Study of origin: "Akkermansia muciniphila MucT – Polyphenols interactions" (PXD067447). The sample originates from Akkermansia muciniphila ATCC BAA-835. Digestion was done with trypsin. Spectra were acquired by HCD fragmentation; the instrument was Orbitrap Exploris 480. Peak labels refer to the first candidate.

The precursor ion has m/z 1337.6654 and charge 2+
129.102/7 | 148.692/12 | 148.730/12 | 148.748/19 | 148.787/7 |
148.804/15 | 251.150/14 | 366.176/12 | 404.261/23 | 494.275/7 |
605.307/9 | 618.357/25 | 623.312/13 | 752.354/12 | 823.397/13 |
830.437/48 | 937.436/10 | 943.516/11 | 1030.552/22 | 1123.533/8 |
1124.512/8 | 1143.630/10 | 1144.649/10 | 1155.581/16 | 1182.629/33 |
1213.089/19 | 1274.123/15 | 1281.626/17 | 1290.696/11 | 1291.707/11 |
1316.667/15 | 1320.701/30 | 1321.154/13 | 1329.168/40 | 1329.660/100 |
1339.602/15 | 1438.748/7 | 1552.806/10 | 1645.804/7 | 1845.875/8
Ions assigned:
  404.261 y3
  618.357 y5
  830.437 y7
  943.516 y8
  1030.552 y9
  1143.630 y10
  1290.696 y11
  251.150 b2
  366.176 b3
  494.275 b4
  623.312 b5
  752.354 b6
  823.397 b7
  937.436 b8
  1123.533 b9
  129.102 y1-H2O
  605.307 b5-H2O
  1329.168 p-NH3 2+
  1291.707 y11 iso1
  1329.660 p-NH3 2+ iso1
Likeliest peptide: IHDKEEANWNFFLSLPDVDRTK
Assignment confidence: confident, 99%
Calculated monoisotopic mass: 2673.3187 Da
Precursor error: -0.9 ppm
Bonds covered: 15 of 21
Organism: Akkermansia muciniphila
Order not fixed by the main ion series: I1-H2, N10-F11, P16-D17, V18-D19, R20-K22